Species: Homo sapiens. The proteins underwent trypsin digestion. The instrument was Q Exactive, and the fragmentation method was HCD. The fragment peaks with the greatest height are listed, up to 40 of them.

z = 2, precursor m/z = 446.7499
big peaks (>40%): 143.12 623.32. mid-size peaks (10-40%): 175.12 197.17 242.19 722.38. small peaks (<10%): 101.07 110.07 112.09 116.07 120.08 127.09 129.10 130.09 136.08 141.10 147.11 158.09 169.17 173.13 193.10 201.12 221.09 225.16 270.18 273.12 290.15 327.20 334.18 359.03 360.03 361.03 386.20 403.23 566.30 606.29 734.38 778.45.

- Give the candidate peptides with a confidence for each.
  (+57.02)-LVGYLDR (confidence 90%)

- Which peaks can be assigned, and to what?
  imm(R-NH3) = 112.09; imm(Y) = 136.08; a1 = 143.12; y1-NH3 = 158.09; y1 = 175.12; int(GY-CO) = 193.10; int(GY) = 221.09; a2 = 242.19; b2 = 270.18; y2-NH3 = 273.12; y2 = 290.15; b3 = 327.20; int(GYL) = 334.18; y3-NH3 = 386.20; y3 = 403.23; y4 = 566.30; y5-NH3 = 606.29; y5 = 623.32; y6 = 722.38

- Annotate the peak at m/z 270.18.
  That peak, m/z 270.18, is b2: the first 2 residues (LV), charge 1+.

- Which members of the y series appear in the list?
  y1, y2, y3, y4, y5 and y6.

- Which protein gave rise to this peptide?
  Prosaposin (PSAP, P07602), residues 415 to 421.